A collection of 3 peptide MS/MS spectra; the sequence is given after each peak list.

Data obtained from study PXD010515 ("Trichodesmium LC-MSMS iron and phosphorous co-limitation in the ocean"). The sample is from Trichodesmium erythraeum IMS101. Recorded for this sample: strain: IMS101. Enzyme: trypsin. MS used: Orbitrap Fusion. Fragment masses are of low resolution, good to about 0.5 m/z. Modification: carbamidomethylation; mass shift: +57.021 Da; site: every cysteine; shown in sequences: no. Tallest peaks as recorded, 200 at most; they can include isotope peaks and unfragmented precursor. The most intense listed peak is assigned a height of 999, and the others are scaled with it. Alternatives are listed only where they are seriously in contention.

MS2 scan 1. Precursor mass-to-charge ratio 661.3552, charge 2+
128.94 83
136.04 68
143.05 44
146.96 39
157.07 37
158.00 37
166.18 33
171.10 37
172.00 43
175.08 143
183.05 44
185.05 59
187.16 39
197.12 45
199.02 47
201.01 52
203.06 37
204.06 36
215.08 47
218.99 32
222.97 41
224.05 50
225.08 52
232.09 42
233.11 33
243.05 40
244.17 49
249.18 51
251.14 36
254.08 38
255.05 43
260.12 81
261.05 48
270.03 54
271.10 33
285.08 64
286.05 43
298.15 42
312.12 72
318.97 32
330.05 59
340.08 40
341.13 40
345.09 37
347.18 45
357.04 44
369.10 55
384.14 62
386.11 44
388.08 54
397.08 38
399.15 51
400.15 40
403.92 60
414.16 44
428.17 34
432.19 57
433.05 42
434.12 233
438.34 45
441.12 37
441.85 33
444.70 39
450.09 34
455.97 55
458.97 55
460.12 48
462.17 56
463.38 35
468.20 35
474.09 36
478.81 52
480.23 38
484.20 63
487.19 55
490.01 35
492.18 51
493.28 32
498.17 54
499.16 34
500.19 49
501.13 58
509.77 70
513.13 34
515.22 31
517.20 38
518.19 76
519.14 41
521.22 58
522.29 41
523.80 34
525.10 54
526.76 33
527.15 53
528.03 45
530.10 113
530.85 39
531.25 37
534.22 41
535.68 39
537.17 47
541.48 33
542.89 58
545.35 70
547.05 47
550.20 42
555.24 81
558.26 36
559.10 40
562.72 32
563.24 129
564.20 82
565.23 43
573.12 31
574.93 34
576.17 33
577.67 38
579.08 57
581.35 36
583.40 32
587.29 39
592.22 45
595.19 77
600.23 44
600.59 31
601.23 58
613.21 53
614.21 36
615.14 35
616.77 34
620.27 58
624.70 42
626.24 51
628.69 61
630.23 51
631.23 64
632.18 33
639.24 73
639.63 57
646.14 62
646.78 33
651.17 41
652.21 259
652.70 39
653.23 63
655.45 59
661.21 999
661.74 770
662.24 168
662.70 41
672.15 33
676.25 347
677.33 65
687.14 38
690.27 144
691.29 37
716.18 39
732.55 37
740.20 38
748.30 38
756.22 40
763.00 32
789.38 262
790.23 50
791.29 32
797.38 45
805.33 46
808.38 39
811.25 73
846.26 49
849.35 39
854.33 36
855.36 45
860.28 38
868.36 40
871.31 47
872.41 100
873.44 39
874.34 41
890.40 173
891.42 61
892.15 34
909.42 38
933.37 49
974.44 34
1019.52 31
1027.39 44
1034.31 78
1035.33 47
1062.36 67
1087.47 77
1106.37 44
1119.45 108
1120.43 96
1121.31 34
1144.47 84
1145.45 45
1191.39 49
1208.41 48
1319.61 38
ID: LGNM(+15.99)TLLESSIK (0.99)
Fragment annotation:
143.05	a2
146.96	y1
171.10	b2
260.12	y2
285.08	b3
347.18	y3
432.19	b4
434.12	y4
563.24	y5
646.14	b6
652.21	prec-18^2
676.25	y6
677.33	y6 isotope
789.38	y7
790.23	y7 isotope
871.31	b8-17
890.40	y8
891.42	y8 isotope
1062.36	b10

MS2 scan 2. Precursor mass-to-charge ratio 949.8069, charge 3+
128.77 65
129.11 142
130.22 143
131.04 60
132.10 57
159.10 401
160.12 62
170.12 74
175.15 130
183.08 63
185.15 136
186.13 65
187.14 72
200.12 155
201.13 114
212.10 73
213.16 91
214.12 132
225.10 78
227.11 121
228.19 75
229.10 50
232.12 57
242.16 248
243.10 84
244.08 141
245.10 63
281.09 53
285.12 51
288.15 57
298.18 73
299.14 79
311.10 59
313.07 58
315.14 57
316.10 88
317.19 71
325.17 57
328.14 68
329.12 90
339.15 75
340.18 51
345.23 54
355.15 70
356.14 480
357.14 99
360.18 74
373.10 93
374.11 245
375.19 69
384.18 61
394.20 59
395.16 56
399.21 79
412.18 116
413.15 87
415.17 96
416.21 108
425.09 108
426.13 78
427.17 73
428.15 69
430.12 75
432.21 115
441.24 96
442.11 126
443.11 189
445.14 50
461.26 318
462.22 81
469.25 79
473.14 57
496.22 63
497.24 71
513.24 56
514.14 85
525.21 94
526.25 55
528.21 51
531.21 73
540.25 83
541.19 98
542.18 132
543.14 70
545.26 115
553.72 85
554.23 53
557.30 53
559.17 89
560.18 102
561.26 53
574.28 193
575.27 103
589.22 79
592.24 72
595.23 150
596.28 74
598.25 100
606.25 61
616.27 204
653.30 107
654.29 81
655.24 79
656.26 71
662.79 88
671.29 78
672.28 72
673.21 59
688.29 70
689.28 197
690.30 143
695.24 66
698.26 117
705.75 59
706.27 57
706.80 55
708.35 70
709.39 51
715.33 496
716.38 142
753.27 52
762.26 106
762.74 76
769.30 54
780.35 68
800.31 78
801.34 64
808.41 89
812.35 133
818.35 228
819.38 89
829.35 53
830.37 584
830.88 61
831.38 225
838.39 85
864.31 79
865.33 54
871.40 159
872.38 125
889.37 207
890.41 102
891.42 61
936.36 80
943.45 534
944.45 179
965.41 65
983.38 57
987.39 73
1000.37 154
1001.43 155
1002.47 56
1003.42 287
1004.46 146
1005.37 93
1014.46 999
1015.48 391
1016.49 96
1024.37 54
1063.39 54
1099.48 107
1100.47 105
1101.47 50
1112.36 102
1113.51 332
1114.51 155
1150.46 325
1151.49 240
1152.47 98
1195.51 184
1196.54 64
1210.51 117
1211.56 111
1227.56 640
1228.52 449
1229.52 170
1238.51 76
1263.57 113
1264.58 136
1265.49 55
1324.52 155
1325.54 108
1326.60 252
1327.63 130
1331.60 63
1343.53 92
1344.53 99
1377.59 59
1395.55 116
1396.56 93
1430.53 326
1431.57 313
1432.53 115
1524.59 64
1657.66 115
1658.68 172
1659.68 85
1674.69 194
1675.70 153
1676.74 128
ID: WGESVEEDLKPNSLLFNAEDISGGIK (0.99)
Fragment annotation:
159.10	imm W
244.08	b2
299.14	y3-18
356.14	y4-18
373.10	b3
374.11	y4
375.19	y4 isotope
442.11	b4-18
461.26	y5
462.22	y5 isotope
541.19	b5-18
559.17	b5
574.28	y6
671.29	y7-18
688.29	b6
689.28	y7
818.35	y8
819.38	y8 isotope
838.39	y16^2
871.40	y9-18
889.37	y9
890.41	y9 isotope
943.45	prec-18^3
1003.42	y10
1004.46	y10 isotope
1150.46	y11
1151.49	y11 isotope
1263.57	y12
1674.69	y16
1675.70	y16 isotope

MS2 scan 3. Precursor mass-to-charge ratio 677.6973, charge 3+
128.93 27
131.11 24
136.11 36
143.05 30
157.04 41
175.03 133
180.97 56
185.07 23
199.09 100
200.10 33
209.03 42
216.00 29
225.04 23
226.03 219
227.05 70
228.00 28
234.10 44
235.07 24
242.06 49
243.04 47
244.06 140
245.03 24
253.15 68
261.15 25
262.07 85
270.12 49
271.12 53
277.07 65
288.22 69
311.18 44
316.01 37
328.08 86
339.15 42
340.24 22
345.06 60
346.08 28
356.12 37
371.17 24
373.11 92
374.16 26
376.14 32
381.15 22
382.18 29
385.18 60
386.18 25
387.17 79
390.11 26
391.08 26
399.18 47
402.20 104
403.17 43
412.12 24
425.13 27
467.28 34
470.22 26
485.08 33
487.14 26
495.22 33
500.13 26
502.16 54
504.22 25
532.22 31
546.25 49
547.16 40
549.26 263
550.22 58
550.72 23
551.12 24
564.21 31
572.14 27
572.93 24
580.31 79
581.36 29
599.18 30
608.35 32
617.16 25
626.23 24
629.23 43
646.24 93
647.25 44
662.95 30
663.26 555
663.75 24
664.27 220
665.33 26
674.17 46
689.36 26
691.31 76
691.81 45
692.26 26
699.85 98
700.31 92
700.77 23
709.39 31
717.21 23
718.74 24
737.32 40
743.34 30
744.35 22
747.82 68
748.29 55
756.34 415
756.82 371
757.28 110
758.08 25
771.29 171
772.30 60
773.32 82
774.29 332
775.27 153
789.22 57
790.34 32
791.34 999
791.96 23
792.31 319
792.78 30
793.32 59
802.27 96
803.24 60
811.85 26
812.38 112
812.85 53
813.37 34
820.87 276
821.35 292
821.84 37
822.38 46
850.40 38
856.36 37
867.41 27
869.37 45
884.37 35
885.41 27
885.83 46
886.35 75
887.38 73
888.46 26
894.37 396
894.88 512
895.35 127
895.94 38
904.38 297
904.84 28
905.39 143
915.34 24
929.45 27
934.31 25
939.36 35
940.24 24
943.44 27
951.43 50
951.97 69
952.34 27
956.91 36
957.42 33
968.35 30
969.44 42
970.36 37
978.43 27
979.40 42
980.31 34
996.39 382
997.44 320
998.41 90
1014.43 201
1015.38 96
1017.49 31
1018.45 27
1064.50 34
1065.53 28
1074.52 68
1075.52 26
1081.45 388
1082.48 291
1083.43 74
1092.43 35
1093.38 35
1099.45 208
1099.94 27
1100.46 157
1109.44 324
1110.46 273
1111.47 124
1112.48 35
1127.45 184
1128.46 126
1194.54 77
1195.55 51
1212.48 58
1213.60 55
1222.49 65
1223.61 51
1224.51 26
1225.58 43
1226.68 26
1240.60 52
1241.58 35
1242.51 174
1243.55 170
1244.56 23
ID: ENFELRPAGIIQNFNLR (0.99)
Fragment annotation:
175.03	y1
226.03	b2-18
244.06	b2
373.11	b3-18
374.16	b3-18 isotope
391.08	b3
402.20	y3
549.26	y4
550.22	y4 isotope
646.24	y5-17
647.25	y5-17 isotope
663.26	y5
699.85	y12^2
756.34	y13^2
771.29	b6-18
773.32	y6-18
774.29	y6-17
775.27	y6-17 isotope
791.34	y6
812.38	y14-17^2 or y14-18^2
821.35	y14^2
886.35	b7
894.88	y15^2
904.38	y7
957.42	b8
996.39	b9-18
1014.43	b9
1015.38	b9 isotope
1017.49	y8
1074.52	y9
1075.52	y9 isotope
1109.44	b10-18
1110.46	b10-18 isotope
1127.45	b10
1128.46	b10 isotope
1240.60	b11
1241.58	b11 isotope
1242.51	y11
1243.55	y11 isotope